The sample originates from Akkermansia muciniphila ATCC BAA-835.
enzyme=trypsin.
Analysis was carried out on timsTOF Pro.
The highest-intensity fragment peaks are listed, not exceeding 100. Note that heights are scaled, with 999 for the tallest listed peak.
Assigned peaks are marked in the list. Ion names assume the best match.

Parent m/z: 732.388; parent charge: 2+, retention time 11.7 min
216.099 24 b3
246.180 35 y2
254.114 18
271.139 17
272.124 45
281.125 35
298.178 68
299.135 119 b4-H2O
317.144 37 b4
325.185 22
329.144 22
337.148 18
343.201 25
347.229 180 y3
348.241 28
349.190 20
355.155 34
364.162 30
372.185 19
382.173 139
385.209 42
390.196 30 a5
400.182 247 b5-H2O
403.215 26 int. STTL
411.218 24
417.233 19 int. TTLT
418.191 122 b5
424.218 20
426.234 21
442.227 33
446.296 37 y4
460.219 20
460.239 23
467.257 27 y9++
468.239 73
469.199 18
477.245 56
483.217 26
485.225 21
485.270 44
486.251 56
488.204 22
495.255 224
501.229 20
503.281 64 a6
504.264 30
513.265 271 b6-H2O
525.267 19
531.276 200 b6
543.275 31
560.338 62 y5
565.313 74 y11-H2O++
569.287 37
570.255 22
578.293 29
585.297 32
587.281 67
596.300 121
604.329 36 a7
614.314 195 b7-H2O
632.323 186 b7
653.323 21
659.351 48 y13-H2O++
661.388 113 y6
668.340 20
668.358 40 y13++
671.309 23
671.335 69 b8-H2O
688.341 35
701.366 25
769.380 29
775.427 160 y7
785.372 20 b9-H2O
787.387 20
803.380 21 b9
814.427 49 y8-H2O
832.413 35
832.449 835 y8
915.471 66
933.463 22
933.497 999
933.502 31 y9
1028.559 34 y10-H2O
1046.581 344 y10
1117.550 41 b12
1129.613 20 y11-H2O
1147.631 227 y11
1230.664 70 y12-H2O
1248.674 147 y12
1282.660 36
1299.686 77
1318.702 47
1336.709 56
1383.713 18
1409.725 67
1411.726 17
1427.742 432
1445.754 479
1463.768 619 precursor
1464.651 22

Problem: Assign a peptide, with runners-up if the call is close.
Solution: GASTTLTGNTNVTVK
Conf.: 0.99

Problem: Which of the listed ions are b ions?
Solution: b3, b4, b5, b6, b7, b9 and b12.

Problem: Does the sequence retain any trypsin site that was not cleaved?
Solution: There are none.

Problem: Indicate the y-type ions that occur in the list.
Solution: y2, y3, y4, y5, y6, y7, y8, y9, y10, y11, y12 and y13.

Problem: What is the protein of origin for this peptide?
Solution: Outer membrane autotransporter barrel domain protein (Amuc_1039, B2UQY0), residues 528 to 542; the same sequence is also encoded elsewhere (other genes: 1).